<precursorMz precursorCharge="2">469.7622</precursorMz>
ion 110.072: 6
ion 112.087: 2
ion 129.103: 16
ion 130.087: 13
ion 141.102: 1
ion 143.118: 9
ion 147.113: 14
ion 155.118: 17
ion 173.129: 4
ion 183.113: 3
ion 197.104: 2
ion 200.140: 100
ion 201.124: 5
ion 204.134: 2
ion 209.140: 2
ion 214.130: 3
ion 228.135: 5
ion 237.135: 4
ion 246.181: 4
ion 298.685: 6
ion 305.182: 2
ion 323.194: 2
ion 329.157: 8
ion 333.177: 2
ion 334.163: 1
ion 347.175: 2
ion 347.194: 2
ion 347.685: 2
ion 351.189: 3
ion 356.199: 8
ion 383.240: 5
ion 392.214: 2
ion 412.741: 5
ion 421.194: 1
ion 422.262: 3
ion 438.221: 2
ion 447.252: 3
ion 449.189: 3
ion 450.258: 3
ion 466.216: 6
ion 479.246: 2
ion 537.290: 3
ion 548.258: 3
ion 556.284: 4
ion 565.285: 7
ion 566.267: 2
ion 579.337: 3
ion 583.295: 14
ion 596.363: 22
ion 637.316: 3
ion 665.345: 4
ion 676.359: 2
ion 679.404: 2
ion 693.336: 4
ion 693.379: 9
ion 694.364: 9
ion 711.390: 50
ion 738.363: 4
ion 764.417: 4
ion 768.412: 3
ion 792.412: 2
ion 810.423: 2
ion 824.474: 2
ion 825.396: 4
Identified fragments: 110.072 is imm(H) | 112.087 is imm(R-NH3) | 129.103 is y1-H2O | 130.087 is y1-NH3 | 147.113 is y1 | 200.140 is a2 | 209.140 is int. HV-CO | 214.130 is int. GR | 228.135 is b2 | 237.135 is int. HV | 246.181 is y2 | 298.685 is y5++ | 329.157 is int. DGR | 347.175 is b6++ | 347.194 is y6-H2O++ | 347.685 is y6-NH3++ | 351.189 is int. GRH | 356.199 is y6++ | 383.240 is y3 | 412.741 is y7++ | 450.258 is int. GRHV | 466.216 is int. DGRH | 556.284 is b5 | 579.337 is y5-NH3 | 596.363 is y5 | 693.379 is y6-H2O | 694.364 is y6-NH3 | 711.390 is y6 | 764.417 is a7 | 792.412 is b7 | 824.474 is y7
ID: (+57.02)-GLDGRHVK (0.80); or something else (0.20)

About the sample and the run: Derived from Mus musculus. The protease used was trypsin. Fragmented by HCD.